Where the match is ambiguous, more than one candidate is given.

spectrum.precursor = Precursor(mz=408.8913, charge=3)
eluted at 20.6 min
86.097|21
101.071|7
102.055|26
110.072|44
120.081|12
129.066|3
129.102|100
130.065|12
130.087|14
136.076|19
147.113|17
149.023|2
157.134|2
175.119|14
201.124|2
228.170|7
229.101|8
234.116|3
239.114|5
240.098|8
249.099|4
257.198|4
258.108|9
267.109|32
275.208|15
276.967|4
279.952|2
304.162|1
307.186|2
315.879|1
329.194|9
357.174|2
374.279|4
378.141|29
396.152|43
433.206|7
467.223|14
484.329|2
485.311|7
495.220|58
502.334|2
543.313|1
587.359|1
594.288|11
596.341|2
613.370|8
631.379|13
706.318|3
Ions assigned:
Q immonium: 101.071
E immonium: 102.055
H immonium: 110.072
y1-H2O: 129.102
y1-NH3: 130.087
y1: 147.113
internal VK: 228.170
a2: 239.114
internal EQ-H2O: 240.098
b2-H2O: 249.099
y2-H2O: 257.198
internal EQ: 258.108
b2: 267.109
y2: 275.208
y5-H2O++: 307.186
internal VEQ: 357.174
y3: 374.279
b3-H2O: 378.141
b3: 396.152
b8-NH3++: 467.223
y4-NH3: 485.311
b4: 495.220
y4: 502.334
b5: 594.288
y5-H2O: 613.370
y5: 631.379
Assignment: HEEVVEQVKK
Confidence: almost certain
Modifications: none
Error: +0.9 ppm
Share of listed intensity explained: 79%
Backbone bonds with an ion: 8 of 9
Order taken from the database: H1-E2

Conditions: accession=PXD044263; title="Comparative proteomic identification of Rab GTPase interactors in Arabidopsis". The sample was taken from Arabidopsis thaliana. Experimental condition: strain: Col-0; material: roots; treatment: naphthyl acetic acid; dose: 5 µM; time: 3 days after treatment (17 days growth); medium: 0.3x Murashige and Skoog, 1% sucrose, liquid; extract: anti-GFP co-immunoprecipitation of crosslinked microsomes. Proteins were subjected to digestion with trypsin. Acquisition instrument: Q Exactive.